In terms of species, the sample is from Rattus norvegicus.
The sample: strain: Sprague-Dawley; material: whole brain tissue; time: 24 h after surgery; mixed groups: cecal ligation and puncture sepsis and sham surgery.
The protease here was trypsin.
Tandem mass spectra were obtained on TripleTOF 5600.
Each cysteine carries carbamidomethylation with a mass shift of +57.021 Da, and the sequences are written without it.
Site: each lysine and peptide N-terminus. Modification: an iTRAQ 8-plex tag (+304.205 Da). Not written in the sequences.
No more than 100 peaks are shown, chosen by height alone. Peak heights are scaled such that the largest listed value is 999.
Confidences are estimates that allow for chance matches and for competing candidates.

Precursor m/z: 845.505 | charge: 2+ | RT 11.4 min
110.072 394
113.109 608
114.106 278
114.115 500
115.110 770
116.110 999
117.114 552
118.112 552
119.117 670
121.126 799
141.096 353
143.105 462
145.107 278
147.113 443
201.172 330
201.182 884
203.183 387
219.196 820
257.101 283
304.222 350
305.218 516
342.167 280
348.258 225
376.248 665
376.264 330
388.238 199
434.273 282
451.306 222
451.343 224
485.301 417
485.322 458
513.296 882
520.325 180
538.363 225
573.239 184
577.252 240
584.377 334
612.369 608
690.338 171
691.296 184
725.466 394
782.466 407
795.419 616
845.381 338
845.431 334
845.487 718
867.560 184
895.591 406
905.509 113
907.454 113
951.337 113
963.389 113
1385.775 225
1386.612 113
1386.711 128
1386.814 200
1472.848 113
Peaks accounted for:
795.419 → y(4)
376.248 → b(1)
612.369 → b(3)
725.466 → b(4)
348.258 → a(1)
485.322 → a(2)
584.377 → a(3)
110.072 → Imm-H
113.109 → tag reporter
114.106 → tag reporter
114.115 → tag reporter
115.110 → tag reporter
116.110 → tag reporter
117.114 → tag reporter
118.112 → tag reporter
119.117 → tag reporter
Possible sequences:
- AHVIGIPCSK: very likely
Modified residues: only the fixed ones
Formula: C61[13C]14H128N20[15N]2O19S
Theoretical neutral mass: 1688.9857 Da
Intensity explained: 39%
Cleavages seen: 4 of 9
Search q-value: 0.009
Precursor neutral mass: 1688.995 Da